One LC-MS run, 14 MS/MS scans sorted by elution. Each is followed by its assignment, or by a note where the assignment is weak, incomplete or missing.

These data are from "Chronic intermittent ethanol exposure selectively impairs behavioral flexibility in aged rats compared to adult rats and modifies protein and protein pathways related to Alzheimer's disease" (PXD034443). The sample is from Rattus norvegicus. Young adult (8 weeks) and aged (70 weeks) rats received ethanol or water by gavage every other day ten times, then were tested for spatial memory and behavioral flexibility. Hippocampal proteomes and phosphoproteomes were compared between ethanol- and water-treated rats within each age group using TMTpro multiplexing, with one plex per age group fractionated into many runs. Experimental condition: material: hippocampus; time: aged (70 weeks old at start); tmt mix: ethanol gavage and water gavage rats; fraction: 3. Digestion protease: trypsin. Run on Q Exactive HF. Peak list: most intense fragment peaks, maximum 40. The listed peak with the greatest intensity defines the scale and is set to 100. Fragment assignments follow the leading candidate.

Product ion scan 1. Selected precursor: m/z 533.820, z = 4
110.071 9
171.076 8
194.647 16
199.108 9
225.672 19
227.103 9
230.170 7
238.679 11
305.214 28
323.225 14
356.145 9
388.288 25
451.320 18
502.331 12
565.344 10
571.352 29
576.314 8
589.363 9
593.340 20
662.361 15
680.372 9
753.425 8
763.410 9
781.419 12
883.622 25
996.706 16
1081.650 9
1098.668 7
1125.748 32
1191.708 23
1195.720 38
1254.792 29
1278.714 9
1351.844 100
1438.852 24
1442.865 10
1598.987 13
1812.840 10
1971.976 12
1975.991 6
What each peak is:
- 451.320: y1
- 883.622: y2
- 996.706: y3
- 1125.748: y4
- 1254.792: y5
- 1351.844: y6
- 593.340: b2
- 680.372: b3
- 781.419: b4
- 576.314: b2-NH3
- 662.361: b3-H2O
- 763.410: b4-H2O
- 565.344: a2
- 753.425: a4
- 199.108: internal TP
- 227.103: internal PE
- 356.145: internal PEE
- 305.214: intact tag
First choice: [+304.2071]-KC[+57.0215]STPEEIK[+304.2071]K[+304.2071]
Confidence: fairly high
Competing matches: K[+304.2071]C[+57.0215]STPEEIK[+304.2071]K[+304.2071] (very low)
The peaks do not settle the modification site.
Order not shown by the fragments: K1-C2

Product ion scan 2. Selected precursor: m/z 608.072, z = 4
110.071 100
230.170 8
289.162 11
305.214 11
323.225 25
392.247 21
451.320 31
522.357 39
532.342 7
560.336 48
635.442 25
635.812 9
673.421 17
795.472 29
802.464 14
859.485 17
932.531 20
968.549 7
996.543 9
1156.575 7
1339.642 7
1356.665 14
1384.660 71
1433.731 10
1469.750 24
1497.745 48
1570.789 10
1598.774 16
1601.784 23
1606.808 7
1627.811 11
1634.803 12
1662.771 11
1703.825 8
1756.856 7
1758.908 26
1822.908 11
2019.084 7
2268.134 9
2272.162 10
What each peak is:
- 451.320: y1
- 522.357: y2
- 635.442: y3
- 795.472: y4
- 932.531: y5
- 1433.731: y9
- 1570.789: y10
- 1627.811: y11
- 1756.856: y12
- 392.247: b1
- 560.336: b3
- 673.421: b4
- 802.464: b5
- 859.485: b6
- 996.543: b7
- 1156.575: b8
- 635.812: b9 2+
- 1384.660: b10
- 1497.745: b11
- 1634.803: b12
- 532.342: a3
- 968.549: a7
- 1356.665: a10
- 1469.750: a11
- 1606.808: a12
- 110.071: Imm-H
- 305.214: intact tag
First choice: [+304.2071]-SPAIEGHC[+57.0215]NNIHC[+57.0215]LAK[+304.2071]
Confidence: high
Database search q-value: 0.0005
Order not shown by the fragments: P2-A3

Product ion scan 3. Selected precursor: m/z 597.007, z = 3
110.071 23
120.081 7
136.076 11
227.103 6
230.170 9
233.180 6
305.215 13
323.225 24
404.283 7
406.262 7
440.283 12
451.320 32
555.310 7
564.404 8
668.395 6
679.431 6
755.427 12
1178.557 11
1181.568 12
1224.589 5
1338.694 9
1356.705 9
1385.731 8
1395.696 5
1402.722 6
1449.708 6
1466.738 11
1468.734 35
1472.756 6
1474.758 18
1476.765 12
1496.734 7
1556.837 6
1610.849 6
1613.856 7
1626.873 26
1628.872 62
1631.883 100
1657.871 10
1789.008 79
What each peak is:
- 451.320: y1
- 564.404: y2
- 679.431: y3
- 555.310: b2
- 668.395: b3
- 755.427: b4
- 440.283: a1
- 136.076: Imm-Y
- 305.215: intact tag
First choice: [+304.2071]-YSLSPEQDIK[+304.2071] isolated at M+1
Confidence: fairly high
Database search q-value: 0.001
Order not shown by the fragments: Y1-S2, P5-Q7

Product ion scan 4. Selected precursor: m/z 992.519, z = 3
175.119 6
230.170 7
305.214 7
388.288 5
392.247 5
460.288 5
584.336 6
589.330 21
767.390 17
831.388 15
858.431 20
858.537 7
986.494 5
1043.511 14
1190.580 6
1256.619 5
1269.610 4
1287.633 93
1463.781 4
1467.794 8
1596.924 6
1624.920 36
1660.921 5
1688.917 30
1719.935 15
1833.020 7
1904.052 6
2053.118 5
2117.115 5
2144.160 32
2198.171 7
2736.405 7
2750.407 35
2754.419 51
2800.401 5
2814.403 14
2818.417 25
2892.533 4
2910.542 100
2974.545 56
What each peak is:
- 175.119: y1
- 460.288: y4
- 589.330: y5
- 858.431: y8
- 986.494: y10
- 1043.511: y11
- 1190.580: y12
- 1287.633: y13
- 1719.935: y14
- 1833.020: y15
- 1904.052: y16
- 392.247: b1
- 831.388: b4
- 1256.619: b9
- 1688.917: b10
- 767.390: b4-CH4SO
- 1624.920: b10-CH4SO
- 1660.921: a10
- 858.537: internal PGSALK[+304.2071]
- 305.214: intact tag
First choice: [+304.2071]-SM[+15.9949]YEPGSALK[+304.2071]PFGGAPGDELATR
Confidence: high
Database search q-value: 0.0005
Order not shown by the fragments: M2-E4, P5-S7, G14-A15, P16-D18, L20-T22

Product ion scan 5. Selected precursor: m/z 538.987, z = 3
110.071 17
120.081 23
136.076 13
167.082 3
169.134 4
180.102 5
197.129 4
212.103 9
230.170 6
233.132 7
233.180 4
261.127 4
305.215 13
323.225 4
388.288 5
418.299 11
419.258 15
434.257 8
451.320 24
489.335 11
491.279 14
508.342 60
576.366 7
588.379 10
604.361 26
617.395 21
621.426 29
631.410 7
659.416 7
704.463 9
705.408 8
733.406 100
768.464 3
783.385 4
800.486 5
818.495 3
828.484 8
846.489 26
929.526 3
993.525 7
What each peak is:
- 451.320: y1
- 508.342: y2
- 621.426: y3
- 768.464: y4
- 434.257: b1
- 491.279: b2
- 604.361: b3
- 733.406: b4
- 846.489: b5
- 993.525: b6
- 704.463: y4-CH4SO
- 828.484: b5-H2O
- 929.526: b6-CH4SO
- 576.366: a3
- 705.408: a4
- 818.495: a5
- 233.132: internal IM[+15.9949]-CO
- 261.127: internal IM[+15.9949]
- 305.215: intact tag
First choice: [+304.2071]-EGLEIM[+15.9949]IGK[+304.2071] isolated at M+1
Confidence: high
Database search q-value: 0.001
Order not shown by the fragments: none

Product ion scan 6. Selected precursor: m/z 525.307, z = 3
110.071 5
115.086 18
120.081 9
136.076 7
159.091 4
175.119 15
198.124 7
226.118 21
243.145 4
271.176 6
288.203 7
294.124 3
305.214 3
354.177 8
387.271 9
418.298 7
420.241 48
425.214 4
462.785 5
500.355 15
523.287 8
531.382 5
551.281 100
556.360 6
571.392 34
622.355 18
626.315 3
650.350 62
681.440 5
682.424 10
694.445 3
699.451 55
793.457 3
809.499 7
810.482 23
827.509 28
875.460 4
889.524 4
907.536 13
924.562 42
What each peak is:
- 175.119: y1
- 288.203: y2
- 387.271: y3
- 500.355: y4
- 571.392: y5
- 699.451: y6
- 827.509: y7
- 924.562: y8
- 462.785: y8 2+
- 420.241: b1
- 551.281: b2
- 650.350: b3
- 875.460: b5
- 271.176: y2-NH3
- 682.424: y6-NH3
- 810.482: y7-NH3
- 907.536: y8-NH3
- 523.287: a2
- 622.355: a3
- 198.124: internal PQ-CO
- 226.118: internal PQ
- 354.177: internal PQQ
- 425.214: internal PQQA
- 305.214: intact tag
First choice: [+304.2071]-N[+0.9840]MVPQQALVIR
Confidence: high
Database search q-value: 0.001
Order not shown by the fragments: none

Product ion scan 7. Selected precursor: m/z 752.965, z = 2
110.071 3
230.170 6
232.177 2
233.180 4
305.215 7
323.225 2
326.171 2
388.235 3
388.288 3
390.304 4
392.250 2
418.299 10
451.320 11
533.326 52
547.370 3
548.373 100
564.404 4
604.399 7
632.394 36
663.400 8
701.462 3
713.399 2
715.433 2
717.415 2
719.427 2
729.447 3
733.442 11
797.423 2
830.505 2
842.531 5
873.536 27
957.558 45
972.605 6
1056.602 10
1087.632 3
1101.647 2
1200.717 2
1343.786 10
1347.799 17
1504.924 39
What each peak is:
- 451.320: y1
- 548.373: y2
- 663.400: y3
- 873.536: y5
- 972.605: y6
- 1087.632: y7
- 418.299: b1
- 533.326: b2
- 632.394: b3
- 729.447: b4
- 842.531: b5
- 957.558: b6
- 390.304: a1
- 604.399: a3
- 1504.924: prec
- 326.171: internal PLD
- 305.215: intact tag
First choice: [+304.2071]-LDVPLDPK[+304.2071]
Confidence: high
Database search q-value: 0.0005
Order not shown by the fragments: none

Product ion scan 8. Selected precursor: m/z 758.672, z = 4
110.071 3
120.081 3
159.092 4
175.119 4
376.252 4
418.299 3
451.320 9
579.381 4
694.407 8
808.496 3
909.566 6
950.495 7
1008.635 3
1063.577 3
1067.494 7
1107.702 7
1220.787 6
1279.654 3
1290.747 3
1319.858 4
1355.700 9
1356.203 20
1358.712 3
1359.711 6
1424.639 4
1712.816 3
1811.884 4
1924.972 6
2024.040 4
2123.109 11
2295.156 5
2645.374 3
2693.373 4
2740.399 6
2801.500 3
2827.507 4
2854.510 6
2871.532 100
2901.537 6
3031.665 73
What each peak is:
- 175.119: y1
- 1067.494: y10
- 1712.816: y15
- 1811.884: y16
- 1924.972: y17
- 2024.040: y18
- 2123.109: y19
- 2295.156: y21
- 909.566: b3
- 1008.635: b4
- 1107.702: b5
- 1220.787: b6
- 1319.858: b7
- 1424.639: y12-NH3
- 3031.665: prec
- 120.081: Imm-F
- 159.092: Imm-W
First choice: [+304.2071]-K[+304.2071]GDVVIVLTGW[+31.9898]RPGSGFTNTMR
Confidence: low

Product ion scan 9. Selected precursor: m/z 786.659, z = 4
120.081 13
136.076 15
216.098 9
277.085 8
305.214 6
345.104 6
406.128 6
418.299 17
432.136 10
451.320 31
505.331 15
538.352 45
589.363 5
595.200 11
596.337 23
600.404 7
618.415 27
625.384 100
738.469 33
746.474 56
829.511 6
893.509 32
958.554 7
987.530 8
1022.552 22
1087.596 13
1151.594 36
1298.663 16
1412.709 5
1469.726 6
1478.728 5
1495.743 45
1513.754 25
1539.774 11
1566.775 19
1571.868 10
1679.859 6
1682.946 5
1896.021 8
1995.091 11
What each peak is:
- 451.320: y1
- 538.352: y2
- 625.384: y3
- 738.469: y4
- 418.299: b1
- 505.331: b2
- 618.415: b3
- 746.474: b4
- 893.509: b5
- 1022.552: b6
- 1151.594: b7
- 1298.663: b8
- 1412.709: b9
- 1513.754: b10
- 600.404: b3-H2O
- 829.511: b5-CH4SO
- 958.554: b6-CH4SO
- 1087.596: b7-CH4SO
- 1495.743: b10-H2O
- 1566.775: b11-H2O
- 1679.859: b12-H2O
- 216.098: internal NT
- 277.085: internal M[+15.9949]E
- 345.104: internal NDD
- 406.128: internal M[+15.9949]EE
- 432.136: internal SNDD
- 120.081: Imm-F
- 136.076: Imm-Y
- 305.214: intact tag
First choice: [+304.2071]-ISLQM[+15.9949]EEFNTAIYSNDDLLSSK[+304.2071] isolated at M+1
Confidence: high
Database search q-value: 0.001
Order not shown by the fragments: A11-L18

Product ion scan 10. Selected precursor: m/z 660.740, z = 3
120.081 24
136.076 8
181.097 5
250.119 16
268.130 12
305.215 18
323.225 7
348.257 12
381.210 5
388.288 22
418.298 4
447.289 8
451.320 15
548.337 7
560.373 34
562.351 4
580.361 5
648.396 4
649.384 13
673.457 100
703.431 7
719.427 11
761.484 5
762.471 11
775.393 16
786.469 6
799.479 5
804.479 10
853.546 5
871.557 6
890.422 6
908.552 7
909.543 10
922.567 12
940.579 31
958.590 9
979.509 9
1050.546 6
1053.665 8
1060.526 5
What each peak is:
- 451.320: y1
- 548.337: y2
- 649.384: y3
- 762.471: y4
- 909.543: y5
- 447.289: b2
- 560.373: b3
- 673.457: b4
- 871.557: b6
- 958.590: b7
- 853.546: b6-H2O
- 940.579: b7-H2O
- 1053.665: b8-H2O
- 348.257: a1
- 120.081: Imm-F
- 305.215: intact tag
First choice: [+304.2071]-AAILPTSIFLTN[-17.0265]K[+304.2071]
Confidence: medium

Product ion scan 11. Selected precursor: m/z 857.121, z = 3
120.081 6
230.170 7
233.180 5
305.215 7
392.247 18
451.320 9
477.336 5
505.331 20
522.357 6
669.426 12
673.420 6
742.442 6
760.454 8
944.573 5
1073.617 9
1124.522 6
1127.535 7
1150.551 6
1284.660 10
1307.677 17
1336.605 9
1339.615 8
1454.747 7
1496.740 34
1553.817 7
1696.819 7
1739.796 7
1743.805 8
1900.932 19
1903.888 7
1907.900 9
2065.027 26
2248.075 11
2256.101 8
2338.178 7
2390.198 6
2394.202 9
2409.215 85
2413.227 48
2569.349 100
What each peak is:
- 451.320: y1
- 522.357: y2
- 669.426: y3
- 1496.740: y10
- 1696.819: y12
- 2065.027: y16
- 392.247: b1
- 505.331: b2
- 673.420: b4
- 760.454: b5
- 944.573: b7
- 1073.617: b8
- 1307.677: b10
- 1454.747: b11
- 1553.817: b12
- 1900.932: b15
- 742.442: b5-H2O
- 477.336: a2
- 2569.349: prec
- 120.081: Imm-F
- 305.215: intact tag
First choice: [+304.2071]-SLPASLAEPDFVMTDFAK[+304.2071] and a sodium ion in place of a proton (+21.982 Da), position not fixed by the fragments
Confidence: fairly high

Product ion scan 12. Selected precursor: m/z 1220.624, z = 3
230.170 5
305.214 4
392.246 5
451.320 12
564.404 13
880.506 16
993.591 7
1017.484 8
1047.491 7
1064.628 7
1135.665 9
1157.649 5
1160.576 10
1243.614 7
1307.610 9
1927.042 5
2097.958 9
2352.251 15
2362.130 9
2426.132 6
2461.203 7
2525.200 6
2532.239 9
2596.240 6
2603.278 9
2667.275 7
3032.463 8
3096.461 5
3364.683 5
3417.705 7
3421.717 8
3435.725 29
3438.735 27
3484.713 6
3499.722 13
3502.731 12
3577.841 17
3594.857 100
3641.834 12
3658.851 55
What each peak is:
- 451.320: y1
- 564.404: y2
- 880.506: y5
- 993.591: y6
- 1064.628: y7
- 1135.665: y8
- 1927.042: y15
- 392.246: b1
- 1047.491: b8
- 1160.576: b9
- 1307.610: b10
- 2097.958: b17
- 2426.132: b20
- 2525.200: b21
- 2596.240: b22
- 2667.275: b23
- 3096.461: b27
- 1243.614: b10-CH4SO
- 2362.130: b20-CH4SO
- 2461.203: b21-CH4SO
- 2532.239: b22-CH4SO
- 2603.278: b23-CH4SO
- 3032.463: b27-CH4SO
- 305.214: intact tag
First choice: [+304.2071]-SYSSSSGSLM[+15.9949]PSLENLDLSQVAAISNDLK[+304.2071] and a sodium ion in place of a proton (+21.982 Da), position not fixed by the fragments
Confidence: low

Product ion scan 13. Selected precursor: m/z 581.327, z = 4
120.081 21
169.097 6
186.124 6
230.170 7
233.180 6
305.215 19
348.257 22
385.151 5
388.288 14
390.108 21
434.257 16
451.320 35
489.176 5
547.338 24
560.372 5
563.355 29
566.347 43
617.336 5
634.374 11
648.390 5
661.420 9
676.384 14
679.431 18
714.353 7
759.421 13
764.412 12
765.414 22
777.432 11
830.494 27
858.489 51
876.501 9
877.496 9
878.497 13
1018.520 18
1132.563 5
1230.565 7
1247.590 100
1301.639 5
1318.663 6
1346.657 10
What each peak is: nothing assigned
First choice: unknown

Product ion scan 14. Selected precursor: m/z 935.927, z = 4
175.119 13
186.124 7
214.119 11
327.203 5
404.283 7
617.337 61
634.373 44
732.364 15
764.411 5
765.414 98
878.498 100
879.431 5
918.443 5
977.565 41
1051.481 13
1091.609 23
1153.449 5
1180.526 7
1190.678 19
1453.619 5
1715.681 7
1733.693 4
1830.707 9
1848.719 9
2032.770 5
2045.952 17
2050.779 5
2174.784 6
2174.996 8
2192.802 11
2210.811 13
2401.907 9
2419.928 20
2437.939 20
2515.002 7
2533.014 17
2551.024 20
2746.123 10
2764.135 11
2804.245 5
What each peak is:
- 175.119: y1
- 617.337: y7
- 732.364: y8
- 879.431: y9
- 1051.481: y11
- 1180.526: y12
- 1453.619: y15
- 1848.719: y18
- 2050.779: y20
- 2210.811: y21
- 2437.939: y23
- 2551.024: y24
- 2764.135: y26
- 404.283: b1
- 634.373: b3
- 765.414: b4
- 878.498: b5
- 977.565: b6
- 1091.609: b7
- 1190.678: b8
- 2045.952: b15
- 2174.996: b16
- 918.443: y10-H2O
- 1830.707: y18-H2O
- 2032.770: y20-H2O
- 2192.802: y21-H2O
- 1153.449: y22-H2O 2+
- 2419.928: y23-H2O
- 2533.014: y24-H2O
- 2746.123: y26-H2O
- 186.124: internal VN-CO
- 214.119: internal VN
- 327.203: internal LVN
First choice: [+304.2071]-VTEMLVNVLNIC[+57.0215]SDDELGSEEDGFDGATAAAR with a calcium ion in place of two protons (+37.947 Da); the site is not settled
Confidence: fairly high